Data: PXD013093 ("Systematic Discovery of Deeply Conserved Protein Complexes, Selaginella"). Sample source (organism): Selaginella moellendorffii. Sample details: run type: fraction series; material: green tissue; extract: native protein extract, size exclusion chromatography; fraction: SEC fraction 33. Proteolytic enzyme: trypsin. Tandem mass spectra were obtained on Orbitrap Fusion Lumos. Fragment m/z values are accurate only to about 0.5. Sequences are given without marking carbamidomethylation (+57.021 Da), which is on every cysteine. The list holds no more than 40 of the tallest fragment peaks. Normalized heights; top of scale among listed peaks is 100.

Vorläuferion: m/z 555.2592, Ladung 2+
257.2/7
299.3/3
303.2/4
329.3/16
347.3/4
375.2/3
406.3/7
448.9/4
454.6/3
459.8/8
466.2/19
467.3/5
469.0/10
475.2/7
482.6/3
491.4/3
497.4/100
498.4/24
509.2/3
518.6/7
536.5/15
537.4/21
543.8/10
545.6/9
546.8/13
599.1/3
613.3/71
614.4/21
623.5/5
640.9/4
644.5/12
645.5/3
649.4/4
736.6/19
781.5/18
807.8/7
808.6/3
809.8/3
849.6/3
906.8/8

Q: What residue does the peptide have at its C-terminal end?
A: R = arginine.

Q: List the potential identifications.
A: (ac)-MEYFPAPGR
Reliability: secure

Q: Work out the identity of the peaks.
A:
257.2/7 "n/a"
299.3/3 "n/a"
303.2/4 "b2"
329.3/16 "y3"
347.3/4 "n/a"
375.2/3 "n/a"
406.3/7 "n/a"
448.9/4 "n/a"
454.6/3 "n/a"
459.8/8 "n/a"
466.2/19 "b3"
467.3/5 "b3+i"
469.0/10 "y8^2"
475.2/7 "n/a"
482.6/3 "n/a"
491.4/3 "n/a"
497.4/100 "y5"
498.4/24 "y5+i"
509.2/3 "n/a"
518.6/7 "n/a"
536.5/15 "n/a"
537.4/21 "n/a"
543.8/10 "n/a"
545.6/9 "n/a"
546.8/13 "n/a"
599.1/3 "n/a"
613.3/71 "b4"
614.4/21 "b4+i"
623.5/5 "n/a"
640.9/4 "n/a"
644.5/12 "y6"
645.5/3 "y6+i"
649.4/4 "n/a"
736.6/19 "n/a"
781.5/18 "b6"
807.8/7 "n/a"
808.6/3 "n/a"
809.8/3 "n/a"
849.6/3 "n/a"
906.8/8 "n/a"

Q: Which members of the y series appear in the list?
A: y3, y5, y6 and y8.

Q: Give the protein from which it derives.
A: alanine--glyoxylate transaminase (SELMODRAFT_228964, D8SK20), residues 1 to 9 (not unique: other genes encoding it, 1).

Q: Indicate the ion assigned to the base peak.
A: m/z: 497.4 | Ion: y5 | Description: the last 5 residues (PAPGR), charge 1+